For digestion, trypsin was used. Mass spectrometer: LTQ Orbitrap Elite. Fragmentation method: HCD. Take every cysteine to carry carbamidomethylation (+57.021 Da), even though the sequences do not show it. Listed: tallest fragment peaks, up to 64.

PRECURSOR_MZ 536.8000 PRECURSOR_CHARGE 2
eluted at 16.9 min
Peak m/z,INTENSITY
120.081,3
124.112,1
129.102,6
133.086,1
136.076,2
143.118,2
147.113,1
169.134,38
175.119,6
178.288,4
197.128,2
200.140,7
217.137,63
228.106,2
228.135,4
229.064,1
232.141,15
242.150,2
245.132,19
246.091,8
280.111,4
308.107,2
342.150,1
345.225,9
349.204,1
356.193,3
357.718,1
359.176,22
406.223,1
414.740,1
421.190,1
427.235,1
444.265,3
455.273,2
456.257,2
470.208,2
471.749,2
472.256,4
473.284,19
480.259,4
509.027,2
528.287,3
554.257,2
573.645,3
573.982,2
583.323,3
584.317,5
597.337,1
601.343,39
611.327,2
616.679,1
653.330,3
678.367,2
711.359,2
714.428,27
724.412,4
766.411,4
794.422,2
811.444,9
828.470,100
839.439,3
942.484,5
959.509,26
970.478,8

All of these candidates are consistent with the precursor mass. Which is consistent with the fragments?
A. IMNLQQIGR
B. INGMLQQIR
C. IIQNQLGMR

IMNLQQIGR, candidate A. Count the b and y ions that match: 14 for A, 4 for B and 4 for C.

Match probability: 99%
Peak annotations: 175.119 y1, 200.140 int(NL-CO), 217.137 a2, 228.135 int(NL), 232.141 y2, 242.150 int(LQ), 245.132 b2, 246.091 int(MN), 342.150 b3-NH3, 345.225 y3, 349.204 y6-NH3 2+, 356.193 int(NLQ), 357.718 y6 2+, 359.176 b3, 406.223 y7-NH3 2+, 414.740 y7 2+, 444.265 a4, 455.273 y4-H2O, 456.257 y4-NH3, 471.749 y8-NH3 2+, 472.256 b4, 473.284 y4, 480.259 y8 2+, 528.287 parent-NH3 2+, 584.317 y5-NH3, 601.343 y5, 714.428 y6, 811.444 y7-NH3, 828.470 y7, 942.484 y8-NH3, 959.509 y8